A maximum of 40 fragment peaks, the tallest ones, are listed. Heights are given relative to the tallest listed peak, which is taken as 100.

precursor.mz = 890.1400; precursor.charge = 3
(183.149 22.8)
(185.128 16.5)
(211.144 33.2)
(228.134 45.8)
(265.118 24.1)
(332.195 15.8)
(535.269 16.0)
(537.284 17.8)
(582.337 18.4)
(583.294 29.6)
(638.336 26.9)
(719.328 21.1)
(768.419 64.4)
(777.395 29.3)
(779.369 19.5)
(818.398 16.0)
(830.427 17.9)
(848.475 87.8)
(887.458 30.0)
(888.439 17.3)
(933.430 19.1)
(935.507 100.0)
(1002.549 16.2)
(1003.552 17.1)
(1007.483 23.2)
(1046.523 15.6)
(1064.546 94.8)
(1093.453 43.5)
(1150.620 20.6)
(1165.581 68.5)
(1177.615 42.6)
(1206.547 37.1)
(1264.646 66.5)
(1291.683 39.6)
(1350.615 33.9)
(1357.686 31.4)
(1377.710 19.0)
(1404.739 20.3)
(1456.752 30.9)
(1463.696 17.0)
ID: AIFLHWPENGVLNLESPITTSTTK (firm, 99%)
Modifications: none | Mass error: +2.8 ppm | Explained intensity: 64% | Backbone bonds with an ion: 13 of 23 | From protein: Tissue alpha-L-fucosidase (FUCA1, P04066) | Neutral mass: 2667.398 Da
Ions assigned: y9 = 935.507; y10 = 1064.546; y8 = 848.475; b10 = 1165.581; b11 = 1264.646; b6 = 768.419; int(LN) = 228.134; y11 = 1177.615; y12 = 1291.683; int(PI) = 211.144; b10++ = 583.294; y6 = 638.336; int(PI-CO) = 183.149; y13 = 1404.739; b12 = 1377.710; b5 = 582.337; y5 = 537.284; b2 = 185.128; b3 = 332.195; y10-H2O = 1046.523

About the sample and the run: The origin of the sample is Homo sapiens. Recorded for this sample: strain: OVISE; material: cultured cells; genotype: ARID1A mutant with tet-inducible wild-type ARID1A; treatment: doxycycline (ARID1A induction); dose: 1 µg/ml; time: 96 h; medium: RPMI 1640 with 10% fetal calf serum. MS/MS fragmentation: HCD.